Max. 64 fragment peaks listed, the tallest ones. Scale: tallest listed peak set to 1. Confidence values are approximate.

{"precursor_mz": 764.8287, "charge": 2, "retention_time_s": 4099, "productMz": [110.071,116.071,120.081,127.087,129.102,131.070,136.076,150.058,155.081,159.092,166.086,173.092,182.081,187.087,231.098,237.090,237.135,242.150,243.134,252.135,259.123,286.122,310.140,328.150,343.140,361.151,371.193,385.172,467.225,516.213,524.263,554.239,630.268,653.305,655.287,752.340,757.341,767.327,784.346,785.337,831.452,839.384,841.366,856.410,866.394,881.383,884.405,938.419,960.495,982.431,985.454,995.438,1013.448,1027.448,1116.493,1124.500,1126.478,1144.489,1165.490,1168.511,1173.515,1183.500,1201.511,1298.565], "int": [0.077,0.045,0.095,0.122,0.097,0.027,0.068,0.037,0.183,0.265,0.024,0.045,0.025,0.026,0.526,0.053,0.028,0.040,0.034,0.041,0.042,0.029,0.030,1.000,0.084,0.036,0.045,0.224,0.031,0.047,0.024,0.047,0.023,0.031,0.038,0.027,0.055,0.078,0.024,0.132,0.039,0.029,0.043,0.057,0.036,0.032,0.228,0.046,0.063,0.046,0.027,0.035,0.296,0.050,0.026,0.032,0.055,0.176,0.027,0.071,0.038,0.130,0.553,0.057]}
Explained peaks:
231.098 → y(2)
328.150 → y(3)
385.172 → y(4)
516.213 → y(5)
881.383 → y(8)
982.431 → y(9)
1168.511 → y(10)
361.151 → b(3)
785.337 → b(6)
884.405 → b(7)
1013.448 → b(8)
1144.489 → b(9)
1201.511 → b(10)
1298.565 → b(11)
310.140 → y(3)-H2O
343.140 → b(3)-H2O
630.268 → b(5)-H2O
767.327 → b(6)-H2O
866.394 → b(7)-H2O
995.438 → b(8)-H2O
1126.478 → b(9)-H2O
1183.500 → b(10)-H2O
757.341 → a(6)
856.410 → a(7)
985.454 → a(8)
1116.493 → a(9)
1173.515 → a(10)
127.087 → int GP-CO
155.081 → int GP
237.135 → int HV
252.135 → int GPP
286.122 → int MGP
467.225 → int THVE
524.263 → int WTHV
110.071 → imm(H)
159.092 → imm(W)
Likeliest peptide: SSWWTHVEMGPPD (confidence 0.99)
Mods: none | Molecular formula: C69H93N17O21S | Explained intensity: 80% | Cleavages seen: 9 of 12 | Protein match: Aspartate aminotransferase, mitochondrial (GOT2, P00505) | Observed mass: 1527.643 Da

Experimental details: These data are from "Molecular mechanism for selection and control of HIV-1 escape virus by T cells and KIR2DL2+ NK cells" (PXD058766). The study's record names Homo sapiens and Human immunodeficiency virus 1. Sample conditions: strain: CD4.221-C*12:02; material: B lymphoblastoid cells; treatment: HIV-1 NL4-3 PolV472A infection; genotype: virus Pol V472A mutant; time: 3 days post infection; extract: HLA class I peptides (W6/32 immunoprecipitation); fraction: even fraction pool. The peptides went into the measurement without being digested by a protease. Instrument for these spectra: Q Exactive HF.